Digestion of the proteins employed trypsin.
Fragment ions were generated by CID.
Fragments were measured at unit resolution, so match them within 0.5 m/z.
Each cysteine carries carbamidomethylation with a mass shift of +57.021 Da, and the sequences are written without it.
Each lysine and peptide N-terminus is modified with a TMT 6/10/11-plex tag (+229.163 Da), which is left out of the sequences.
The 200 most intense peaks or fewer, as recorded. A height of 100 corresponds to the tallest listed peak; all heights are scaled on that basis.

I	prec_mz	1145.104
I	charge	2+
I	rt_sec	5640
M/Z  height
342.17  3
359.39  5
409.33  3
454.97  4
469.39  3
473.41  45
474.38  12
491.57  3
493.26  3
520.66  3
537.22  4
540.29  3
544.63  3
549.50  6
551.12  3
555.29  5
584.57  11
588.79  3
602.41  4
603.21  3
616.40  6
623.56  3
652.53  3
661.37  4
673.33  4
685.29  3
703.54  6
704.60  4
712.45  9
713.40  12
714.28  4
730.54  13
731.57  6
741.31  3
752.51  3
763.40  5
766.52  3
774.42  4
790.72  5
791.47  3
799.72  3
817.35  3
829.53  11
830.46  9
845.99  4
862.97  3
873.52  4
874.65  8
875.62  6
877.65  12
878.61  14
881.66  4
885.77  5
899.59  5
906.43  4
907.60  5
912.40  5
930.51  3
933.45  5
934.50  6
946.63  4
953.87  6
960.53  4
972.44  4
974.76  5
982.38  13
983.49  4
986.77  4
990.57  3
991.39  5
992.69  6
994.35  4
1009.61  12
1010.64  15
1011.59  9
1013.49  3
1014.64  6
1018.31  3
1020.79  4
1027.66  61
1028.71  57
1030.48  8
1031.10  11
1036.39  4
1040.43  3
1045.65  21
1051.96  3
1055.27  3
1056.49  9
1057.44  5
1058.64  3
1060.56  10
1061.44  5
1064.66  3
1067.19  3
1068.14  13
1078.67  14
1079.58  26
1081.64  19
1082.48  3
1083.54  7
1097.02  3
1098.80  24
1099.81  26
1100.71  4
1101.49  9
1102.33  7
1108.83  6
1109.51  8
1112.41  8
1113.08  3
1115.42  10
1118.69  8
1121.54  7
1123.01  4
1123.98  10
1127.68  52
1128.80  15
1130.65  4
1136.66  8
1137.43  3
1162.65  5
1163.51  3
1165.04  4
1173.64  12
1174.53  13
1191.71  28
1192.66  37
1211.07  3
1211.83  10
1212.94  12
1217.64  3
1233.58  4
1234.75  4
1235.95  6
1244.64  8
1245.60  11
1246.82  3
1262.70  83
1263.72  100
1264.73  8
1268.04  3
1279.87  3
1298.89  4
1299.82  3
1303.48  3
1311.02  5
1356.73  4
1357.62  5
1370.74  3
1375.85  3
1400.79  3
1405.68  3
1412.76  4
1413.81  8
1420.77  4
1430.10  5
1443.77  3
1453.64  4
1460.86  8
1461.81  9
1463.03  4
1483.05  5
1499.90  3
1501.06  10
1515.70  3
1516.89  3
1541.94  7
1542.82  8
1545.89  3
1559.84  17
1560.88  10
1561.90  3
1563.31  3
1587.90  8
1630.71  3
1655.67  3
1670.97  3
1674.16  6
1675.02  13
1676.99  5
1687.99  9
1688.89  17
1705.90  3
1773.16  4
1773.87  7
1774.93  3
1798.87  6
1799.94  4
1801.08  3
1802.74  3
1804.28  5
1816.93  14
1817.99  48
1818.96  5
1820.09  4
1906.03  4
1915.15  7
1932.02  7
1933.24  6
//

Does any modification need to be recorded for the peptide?
No modification to report.

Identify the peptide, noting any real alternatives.
1. EQESSSGGSLAPTVQEPK [99%]

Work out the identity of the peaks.
b11 (1262.70), y7 (1027.66), y2 (473.41), b10 (1191.71), y8 (1098.80), y8-17 (1081.64), b14 (1559.84), y7-17 (1010.64), b16 (1816.93), b9 (1078.67), y4 (730.54), b10-17 (1174.53), y4-17 (713.40), y2+i (474.38), b6 (877.65), y7-18 (1009.61), b10-18 (1173.64), y5 (829.53), b11-17 (1245.60), y9 (1211.83), b14+i (1560.88), b9-18 (1060.56), y4-18 (712.45), b15 (1687.99), y7-17+i (1011.59), b13+i (1461.81), b11-18 (1244.64), b13 (1460.86), b14-18 (1541.94), b7 (934.50), y4+i (731.57), b3 (616.40), y3 (602.41), y10 (1298.89), y4-17+i (714.28), y8-17+i (1082.48), b2-18 (469.39), y13 (1499.90), b15-17 (1670.97), b13-17 (1443.77), y10+i (1299.82)